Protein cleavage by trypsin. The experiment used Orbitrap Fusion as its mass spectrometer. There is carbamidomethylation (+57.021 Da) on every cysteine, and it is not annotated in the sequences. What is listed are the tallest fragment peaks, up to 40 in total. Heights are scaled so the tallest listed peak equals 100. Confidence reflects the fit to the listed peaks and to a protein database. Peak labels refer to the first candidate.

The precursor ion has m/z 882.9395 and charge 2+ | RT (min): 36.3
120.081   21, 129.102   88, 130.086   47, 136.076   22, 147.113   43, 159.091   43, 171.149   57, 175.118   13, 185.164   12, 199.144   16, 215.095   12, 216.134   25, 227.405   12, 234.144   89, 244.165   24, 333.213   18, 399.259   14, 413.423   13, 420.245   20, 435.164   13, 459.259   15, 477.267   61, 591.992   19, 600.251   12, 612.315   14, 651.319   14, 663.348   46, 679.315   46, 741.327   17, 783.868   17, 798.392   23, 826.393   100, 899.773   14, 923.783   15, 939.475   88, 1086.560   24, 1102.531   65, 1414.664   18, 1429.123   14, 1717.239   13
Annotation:
147.113,y1 +K
234.144,y2 +S
333.213,y3 +V
420.245,y4 +S
477.267,y5 +G
663.348,y6 +W
1086.560,y9 +FLY
612.315,y10 2+ +H
783.868,y13 2+ +NND
199.144,b2 +VV
679.315,b6
939.475,b8 +FL
1102.531,b9 +Y
129.102,y1-H2O
130.086,y1-NH3
216.134,y2-H2O
459.259,y5-H2O
1414.664,b12-H2O
171.149,a2
651.319,a6
120.081,imm F
136.076,imm Y
159.091,imm W
Rank 1: VVNNDHFLYWGSVSK
Estimated probability: 99%
Alternatives: -
Formula: C82H117N21O23; Theoretical neutral mass: 1763.8631 Da; Explained intensity: 73%; Backbone bonds with an ion: 10 of 14